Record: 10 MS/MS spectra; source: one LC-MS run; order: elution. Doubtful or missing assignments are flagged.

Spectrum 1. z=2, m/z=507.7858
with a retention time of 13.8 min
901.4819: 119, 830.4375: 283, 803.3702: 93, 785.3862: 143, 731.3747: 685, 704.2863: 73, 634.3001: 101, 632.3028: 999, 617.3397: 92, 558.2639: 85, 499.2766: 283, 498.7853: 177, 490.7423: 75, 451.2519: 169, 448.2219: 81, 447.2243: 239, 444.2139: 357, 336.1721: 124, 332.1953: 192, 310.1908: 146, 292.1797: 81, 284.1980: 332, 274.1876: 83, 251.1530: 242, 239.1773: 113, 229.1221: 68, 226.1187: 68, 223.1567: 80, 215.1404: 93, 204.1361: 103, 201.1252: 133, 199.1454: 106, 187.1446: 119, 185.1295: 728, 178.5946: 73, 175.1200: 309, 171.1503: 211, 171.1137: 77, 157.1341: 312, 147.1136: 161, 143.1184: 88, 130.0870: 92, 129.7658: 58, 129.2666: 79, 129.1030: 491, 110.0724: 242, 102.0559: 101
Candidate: LAVVGQN[Deamidated]GAGK
Match confidence: confident
Other contenders: none close
Peak identities: 129.1030 is y(1)-H2O+, 130.0870 is y(1)-NH3+, 143.1184 is int(AV-CO), 147.1136 is y(1)+, 157.1341 is a(2)+, 171.1137 is int(AV), 171.1503 is int(VV-CO), 185.1295 is b(2)+, 199.1454 is int(VV), 204.1361 is y(2)+, 284.1980 is b(3)+, 332.1953 is y(4)+, 447.2243 is y(5)+, 498.7853 is precursor-H2O++, 499.2766 is precursor-NH3++, 558.2639 is y(6)-NH3+, 632.3028 is y(7)+, 731.3747 is y(8)+, 830.4375 is y(9)+, 901.4819 is y(10)+

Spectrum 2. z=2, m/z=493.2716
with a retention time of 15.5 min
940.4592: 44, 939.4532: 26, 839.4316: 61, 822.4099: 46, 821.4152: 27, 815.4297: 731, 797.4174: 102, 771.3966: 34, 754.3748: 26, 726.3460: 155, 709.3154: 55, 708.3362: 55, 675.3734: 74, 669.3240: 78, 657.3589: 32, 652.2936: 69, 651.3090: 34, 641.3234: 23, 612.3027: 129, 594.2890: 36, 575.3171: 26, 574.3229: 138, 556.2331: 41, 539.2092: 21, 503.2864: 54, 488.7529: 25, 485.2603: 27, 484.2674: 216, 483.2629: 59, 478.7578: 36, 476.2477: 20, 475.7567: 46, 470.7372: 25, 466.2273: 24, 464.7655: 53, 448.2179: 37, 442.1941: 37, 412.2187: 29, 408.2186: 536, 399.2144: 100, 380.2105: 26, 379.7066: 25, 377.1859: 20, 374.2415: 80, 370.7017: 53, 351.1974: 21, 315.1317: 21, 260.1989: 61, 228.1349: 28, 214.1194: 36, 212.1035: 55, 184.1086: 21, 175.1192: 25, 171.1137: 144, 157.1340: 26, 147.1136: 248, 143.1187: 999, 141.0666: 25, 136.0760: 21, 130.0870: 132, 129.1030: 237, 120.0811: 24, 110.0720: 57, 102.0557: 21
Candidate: GIGT[Dehydrated]TAENLK
Match confidence: probable
Other contenders: none close
Peak identities: 102.0557 is Imm-E, 129.1030 is y(1)-H2O+, 130.0870 is y(1)-NH3+, 141.0666 is int(GT[Dehydrated]), 143.1187 is a(2)+, 147.1136 is y(1)+, 171.1137 is b(2)+, 228.1349 is b(3)+, 260.1989 is y(2)+, 315.1317 is int(AEN), 370.7017 is y(7)-H2O++, 374.2415 is y(3)+, 379.7066 is y(7)++, 399.2144 is y(8)-H2O++, 408.2186 is y(8)++, 412.2187 is b(5)+, 464.7655 is y(9)++, 483.2629 is b(6)+, 484.2674 is precursor-H2O++, 503.2864 is y(4)+, 574.3229 is y(5)+, 594.2890 is b(7)-H2O+, 612.3027 is b(7)+, 657.3589 is y(6)-H2O+, 675.3734 is y(6)+, 708.3362 is b(8)-H2O+, 709.3154 is b(8)-NH3+, 726.3460 is b(8)+, 797.4174 is y(8)-H2O+, 815.4297 is y(8)+, 821.4152 is b(9)-H2O+, 822.4099 is b(9)-NH3+, 839.4316 is b(9)+

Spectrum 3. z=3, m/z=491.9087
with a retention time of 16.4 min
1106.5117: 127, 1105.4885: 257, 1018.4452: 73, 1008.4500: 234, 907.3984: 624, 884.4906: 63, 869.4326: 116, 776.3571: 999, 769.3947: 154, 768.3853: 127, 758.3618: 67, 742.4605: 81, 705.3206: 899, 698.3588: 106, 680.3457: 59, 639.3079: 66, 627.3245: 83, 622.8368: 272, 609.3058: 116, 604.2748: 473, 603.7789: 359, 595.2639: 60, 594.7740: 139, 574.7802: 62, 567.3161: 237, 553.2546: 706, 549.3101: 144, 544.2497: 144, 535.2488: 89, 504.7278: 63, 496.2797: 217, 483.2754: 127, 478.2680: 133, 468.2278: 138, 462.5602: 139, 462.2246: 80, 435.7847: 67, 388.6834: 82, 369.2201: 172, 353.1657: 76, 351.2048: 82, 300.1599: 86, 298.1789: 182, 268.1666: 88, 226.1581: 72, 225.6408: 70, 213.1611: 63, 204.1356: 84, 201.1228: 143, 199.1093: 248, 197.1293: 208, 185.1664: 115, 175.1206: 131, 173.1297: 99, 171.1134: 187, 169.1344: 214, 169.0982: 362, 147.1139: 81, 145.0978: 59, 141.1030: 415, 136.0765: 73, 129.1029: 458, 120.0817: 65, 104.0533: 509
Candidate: no confident match

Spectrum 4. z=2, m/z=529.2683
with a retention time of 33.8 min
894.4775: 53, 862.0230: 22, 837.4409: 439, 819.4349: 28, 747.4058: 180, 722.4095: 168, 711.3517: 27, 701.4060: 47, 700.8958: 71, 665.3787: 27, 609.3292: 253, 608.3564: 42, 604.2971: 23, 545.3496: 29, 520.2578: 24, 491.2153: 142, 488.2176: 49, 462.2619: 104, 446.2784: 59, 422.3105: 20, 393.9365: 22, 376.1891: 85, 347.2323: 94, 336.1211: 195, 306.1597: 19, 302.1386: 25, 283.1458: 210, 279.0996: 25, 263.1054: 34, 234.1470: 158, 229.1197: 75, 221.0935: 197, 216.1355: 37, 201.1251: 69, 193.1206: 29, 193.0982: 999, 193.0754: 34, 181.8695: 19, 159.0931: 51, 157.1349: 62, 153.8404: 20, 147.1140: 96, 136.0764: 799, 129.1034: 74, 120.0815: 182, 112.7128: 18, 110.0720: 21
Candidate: GYDLFDISK
Match confidence: confident
Other contenders: none close
Peak identities: 120.0815 is Imm-F, 129.1034 is y(1)-H2O+, 136.0764 is Imm-Y, 147.1140 is y(1)+, 193.0982 is a(2)+, 201.1251 is int(IS), 216.1355 is y(2)-H2O+, 221.0935 is b(2)+, 229.1197 is int(DL), 234.1470 is y(2)+, 263.1054 is int(FD), 279.0996 is int(YD), 336.1211 is b(3)+, 347.2323 is y(3)+, 376.1891 is int(DLF), 462.2619 is y(4)+, 491.2153 is int(DLFD), 520.2578 is precursor-H2O++, 609.3292 is y(5)+, 722.4095 is y(6)+, 819.4349 is y(7)-H2O+, 837.4409 is y(7)+

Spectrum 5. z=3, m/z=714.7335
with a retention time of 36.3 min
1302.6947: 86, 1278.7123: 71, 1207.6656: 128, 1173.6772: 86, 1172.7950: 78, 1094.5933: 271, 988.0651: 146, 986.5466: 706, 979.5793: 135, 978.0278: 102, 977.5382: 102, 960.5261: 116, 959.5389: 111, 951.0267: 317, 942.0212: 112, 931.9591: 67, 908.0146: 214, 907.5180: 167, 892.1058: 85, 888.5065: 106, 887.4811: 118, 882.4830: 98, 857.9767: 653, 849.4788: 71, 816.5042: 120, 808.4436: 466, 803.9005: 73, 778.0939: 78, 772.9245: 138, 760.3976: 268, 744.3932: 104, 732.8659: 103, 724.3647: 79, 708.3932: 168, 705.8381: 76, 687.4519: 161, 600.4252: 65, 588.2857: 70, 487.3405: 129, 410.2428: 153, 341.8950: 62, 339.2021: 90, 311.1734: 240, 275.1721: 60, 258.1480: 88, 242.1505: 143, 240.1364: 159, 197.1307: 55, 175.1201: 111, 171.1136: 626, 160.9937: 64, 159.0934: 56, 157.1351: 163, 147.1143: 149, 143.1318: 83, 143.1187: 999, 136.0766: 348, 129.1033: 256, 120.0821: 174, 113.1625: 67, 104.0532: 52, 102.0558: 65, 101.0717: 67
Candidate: AVASVVAELETLAKP[Oxidation]TRDQK
Match confidence: likely
Other contenders: none close
Peak identities: 101.0717 is Imm-Q, 102.0558 is Imm-E, 129.1033 is y(1)-H2O+, 143.1187 is a(2)+, 147.1143 is y(1)+, 171.1136 is b(2)+, 242.1505 is b(3)+, 258.1480 is y(2)-NH3+, 275.1721 is y(2)+, 311.1734 is b(4)-H2O+, 410.2428 is b(5)-H2O+, 708.3932 is y(12)++, 760.3976 is y(6)+, 772.9245 is y(13)++, 808.4436 is y(14)++, 849.4788 is y(15)-NH3++, 857.9767 is y(15)++, 888.5065 is y(7)+, 907.5180 is y(16)++, 908.0146 is y(16)++ isotope, 942.0212 is y(17)-H2O++, 951.0267 is y(17)++, 959.5389 is y(8)+, 977.5382 is y(18)-H2O++, 978.0278 is y(18)-NH3++, 986.5466 is y(18)++, 1173.6772 is y(10)+, 1302.6947 is y(11)+

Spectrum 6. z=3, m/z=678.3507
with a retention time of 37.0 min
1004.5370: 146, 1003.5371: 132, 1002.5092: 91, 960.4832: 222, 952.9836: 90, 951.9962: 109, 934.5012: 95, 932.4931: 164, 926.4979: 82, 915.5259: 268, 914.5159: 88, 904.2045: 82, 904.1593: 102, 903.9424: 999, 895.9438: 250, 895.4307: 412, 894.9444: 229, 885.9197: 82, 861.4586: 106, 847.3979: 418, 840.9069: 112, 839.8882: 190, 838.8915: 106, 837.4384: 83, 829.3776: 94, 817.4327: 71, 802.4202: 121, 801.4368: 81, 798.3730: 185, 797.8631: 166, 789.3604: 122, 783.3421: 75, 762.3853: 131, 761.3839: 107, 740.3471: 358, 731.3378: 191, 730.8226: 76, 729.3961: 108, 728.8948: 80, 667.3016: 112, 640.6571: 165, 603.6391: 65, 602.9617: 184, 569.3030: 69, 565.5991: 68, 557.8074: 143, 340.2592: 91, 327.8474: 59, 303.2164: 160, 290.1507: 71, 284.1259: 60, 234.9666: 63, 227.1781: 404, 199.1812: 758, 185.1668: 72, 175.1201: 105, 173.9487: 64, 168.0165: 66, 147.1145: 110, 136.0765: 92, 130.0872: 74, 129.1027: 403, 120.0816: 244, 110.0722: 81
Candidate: IILVDHSDLAQSLENLSK with a calcium ion in place of two protons (+37.947 Da) (unlocalised)
Match confidence: possible
Other contenders: none close
Peak identities: 110.0722 is Imm-H, 129.1027 is y(1)-H2O+, 130.0872 is y(1)-NH3+, 147.1145 is y(1)+, 199.1812 is a(2)+, 227.1781 is b(2)+, 340.2592 is b(3)+, 602.9617 is y(16)+++, 640.6571 is y(17)+++, 731.3378 is y(13)-H2O++, 740.3471 is y(13)++, 797.8631 is y(14)++, 838.8915 is y(15)-NH3++, 847.3979 is y(15)++, 895.4307 is y(16)-NH3++, 903.9424 is y(16)++, 960.4832 is y(17)++

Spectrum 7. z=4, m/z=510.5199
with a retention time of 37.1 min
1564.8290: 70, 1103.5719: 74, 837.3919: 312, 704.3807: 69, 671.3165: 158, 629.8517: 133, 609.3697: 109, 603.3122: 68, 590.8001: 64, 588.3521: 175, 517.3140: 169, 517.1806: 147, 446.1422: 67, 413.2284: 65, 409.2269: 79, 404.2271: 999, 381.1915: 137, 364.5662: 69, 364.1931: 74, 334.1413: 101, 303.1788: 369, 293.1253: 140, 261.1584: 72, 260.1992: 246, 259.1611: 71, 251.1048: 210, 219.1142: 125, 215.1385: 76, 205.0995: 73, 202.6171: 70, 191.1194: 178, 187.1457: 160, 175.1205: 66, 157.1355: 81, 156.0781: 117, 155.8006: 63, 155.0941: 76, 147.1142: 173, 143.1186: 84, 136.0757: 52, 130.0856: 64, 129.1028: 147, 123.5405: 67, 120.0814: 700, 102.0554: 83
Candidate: FADYLHKDAFLEAITGAR with an M+1 precursor
Match confidence: probable
Other contenders: none close
Peak identities: 102.0554 is Imm-E, 120.0814 is Imm-F, 136.0757 is Imm-Y, 175.1205 is y(1)+, 187.1457 is int(IT-CO), 191.1194 is a(2)+, 202.6171 is y(4)++, 215.1385 is int(IT), 219.1142 is b(2)+, 259.1611 is y(5)++, 303.1788 is y(3)+, 334.1413 is b(3)+, 381.1915 is int(HKD), 404.2271 is y(4)+, 517.3140 is y(5)+, 588.3521 is y(6)+

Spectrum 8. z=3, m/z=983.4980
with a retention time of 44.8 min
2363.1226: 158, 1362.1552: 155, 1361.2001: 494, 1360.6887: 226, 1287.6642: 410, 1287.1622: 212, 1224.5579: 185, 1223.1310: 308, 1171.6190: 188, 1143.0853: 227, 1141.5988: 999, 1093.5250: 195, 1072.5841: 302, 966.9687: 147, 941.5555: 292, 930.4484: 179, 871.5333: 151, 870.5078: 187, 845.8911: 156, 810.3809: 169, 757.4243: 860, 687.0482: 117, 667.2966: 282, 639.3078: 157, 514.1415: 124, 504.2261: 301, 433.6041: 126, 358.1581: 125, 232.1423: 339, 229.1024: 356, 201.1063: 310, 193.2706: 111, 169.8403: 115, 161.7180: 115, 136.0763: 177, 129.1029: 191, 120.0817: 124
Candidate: PMFQYPEAAREEGIASVMALPLTVDGR
Match confidence: probable
Other contenders: none close
Peak identities: 120.0817 is Imm-F, 136.0763 is Imm-Y, 201.1063 is a(2)+, 229.1024 is b(2)+, 232.1423 is y(2)+, 358.1581 is b(3)-H2O+, 504.2261 is b(4)+, 667.2966 is b(5)+, 757.4243 is y(7)+, 810.3809 is b(14)++, 845.8911 is b(15)++, 870.5078 is y(8)+, 930.4484 is b(17)-NH3++, 941.5555 is y(9)+, 1072.5841 is y(10)+, 1141.5988 is y(22)++, 1223.1310 is y(23)++, 1287.1622 is y(24)++, 1287.6642 is y(24)++ isotope, 1360.6887 is y(25)++, 1361.2001 is y(25)++ isotope

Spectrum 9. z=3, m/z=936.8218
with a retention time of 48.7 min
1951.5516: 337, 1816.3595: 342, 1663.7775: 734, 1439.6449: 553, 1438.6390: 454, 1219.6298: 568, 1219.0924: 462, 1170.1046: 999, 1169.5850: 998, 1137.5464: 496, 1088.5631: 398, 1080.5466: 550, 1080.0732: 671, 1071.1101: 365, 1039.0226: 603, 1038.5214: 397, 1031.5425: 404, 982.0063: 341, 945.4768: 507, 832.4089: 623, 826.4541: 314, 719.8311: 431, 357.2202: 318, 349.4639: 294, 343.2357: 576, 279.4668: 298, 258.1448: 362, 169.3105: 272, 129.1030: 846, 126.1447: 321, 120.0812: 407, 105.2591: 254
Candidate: LSGLVYVDALLPKPGDSFAGMAGEPFR with an M+1 precursor
Match confidence: probable
Other contenders: none close
Peak identities: 120.0812 is Imm-F, 258.1448 is b(3)+, 719.8311 is y(14)++, 832.4089 is y(16)++, 945.4768 is y(18)++, 1038.5214 is y(20)++, 1039.0226 is y(20)++ isotope, 1169.5850 is y(22)++, 1219.0924 is y(23)++, 1438.6390 is y(14)+, 1439.6449 is y(14)+ isotope, 1663.7775 is y(16)+

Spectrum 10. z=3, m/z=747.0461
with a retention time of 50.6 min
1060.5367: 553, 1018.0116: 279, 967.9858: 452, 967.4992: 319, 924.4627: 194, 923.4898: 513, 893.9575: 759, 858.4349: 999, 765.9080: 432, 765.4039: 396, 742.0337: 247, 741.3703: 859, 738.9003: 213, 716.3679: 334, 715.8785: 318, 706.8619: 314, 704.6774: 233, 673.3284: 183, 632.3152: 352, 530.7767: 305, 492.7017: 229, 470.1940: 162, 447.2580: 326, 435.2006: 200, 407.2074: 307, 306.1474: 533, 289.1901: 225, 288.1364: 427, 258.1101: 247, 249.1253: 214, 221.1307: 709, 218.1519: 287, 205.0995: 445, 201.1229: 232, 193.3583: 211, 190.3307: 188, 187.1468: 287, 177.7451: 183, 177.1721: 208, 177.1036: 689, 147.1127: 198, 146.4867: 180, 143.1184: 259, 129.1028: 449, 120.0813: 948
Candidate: GFTFAN[Deamidated]AVEQLHAELYSAAAK
Match confidence: probable
Other contenders: GFTFANAVEQ[Deamidated]LHAELYSAAAK (unlikely)
Too few site-determining ions to place the modification firmly.
Peak identities (top candidate): 120.0813 is Imm-F, 129.1028 is y(1)-H2O+, 147.1127 is y(1)+, 177.1036 is a(2)+, 201.1229 is y(2)-NH3+, 205.0995 is b(2)+, 218.1519 is y(2)+, 221.1307 is int(FT-CO), 249.1253 is int(FT), 258.1101 is int(EQ), 288.1364 is b(3)-H2O+, 289.1901 is y(3)+, 306.1474 is b(3)+, 435.2006 is b(4)-H2O+, 447.2580 is y(5)+, 530.7767 is y(10)++, 706.8619 is y(13)-H2O++, 715.8785 is y(13)++, 741.3703 is precursor-NH3+++, 765.4039 is y(14)++, 765.9080 is y(14)++ isotope, 858.4349 is y(16)++, 893.9575 is y(17)++, 923.4898 is y(9)+, 967.4992 is y(18)++, 1018.0116 is y(19)++, 1060.5367 is y(10)+

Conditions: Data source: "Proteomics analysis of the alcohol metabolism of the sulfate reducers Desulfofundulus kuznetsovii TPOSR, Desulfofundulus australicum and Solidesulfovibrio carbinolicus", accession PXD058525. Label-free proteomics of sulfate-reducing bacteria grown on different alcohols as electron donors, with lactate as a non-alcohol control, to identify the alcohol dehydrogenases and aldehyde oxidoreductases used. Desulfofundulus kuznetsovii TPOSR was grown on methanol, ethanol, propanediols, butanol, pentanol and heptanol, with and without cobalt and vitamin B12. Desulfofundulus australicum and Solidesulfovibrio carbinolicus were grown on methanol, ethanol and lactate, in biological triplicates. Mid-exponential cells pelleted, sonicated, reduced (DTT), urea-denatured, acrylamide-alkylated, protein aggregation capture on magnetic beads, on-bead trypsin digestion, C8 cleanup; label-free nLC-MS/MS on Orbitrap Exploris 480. Sample details: material: cells; genotype: wild type; treatment: electron donor: methanol; dose: 20 mM; medium: sulfate basal medium with cobalt and vitamin B12; time: mid-exponential phase. For digestion, trypsin was used. MS/MS on Orbitrap Exploris 480, fragmentation by HCD.